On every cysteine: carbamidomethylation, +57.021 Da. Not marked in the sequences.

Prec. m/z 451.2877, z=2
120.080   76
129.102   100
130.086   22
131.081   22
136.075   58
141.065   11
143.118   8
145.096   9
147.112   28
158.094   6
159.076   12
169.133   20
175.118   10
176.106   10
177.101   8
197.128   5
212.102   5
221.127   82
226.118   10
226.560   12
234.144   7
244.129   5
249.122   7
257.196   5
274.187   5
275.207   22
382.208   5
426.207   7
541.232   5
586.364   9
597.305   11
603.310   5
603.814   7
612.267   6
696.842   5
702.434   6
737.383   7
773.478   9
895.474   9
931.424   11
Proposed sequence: KALELLSK - 0.40; or KAIELLSK - 0.40; or KAIEILSK - 0.05
Measured neutral mass: 900.561 Da
Ion assignments, assuming the first: 129.102 (y1-H2O), 130.086 (y1-NH3), 147.112 (y1), 234.144 (y2), 702.434 (y6), 773.478 (y7)

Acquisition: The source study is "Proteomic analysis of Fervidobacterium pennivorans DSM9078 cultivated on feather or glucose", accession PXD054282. The sample originates from Fervidobacterium pennivorans DSM 9078. Experimental condition: strain: DSM 9078; genome: CP003260. Digest: trypsin. Note that the instrument was Orbitrap Exploris 480.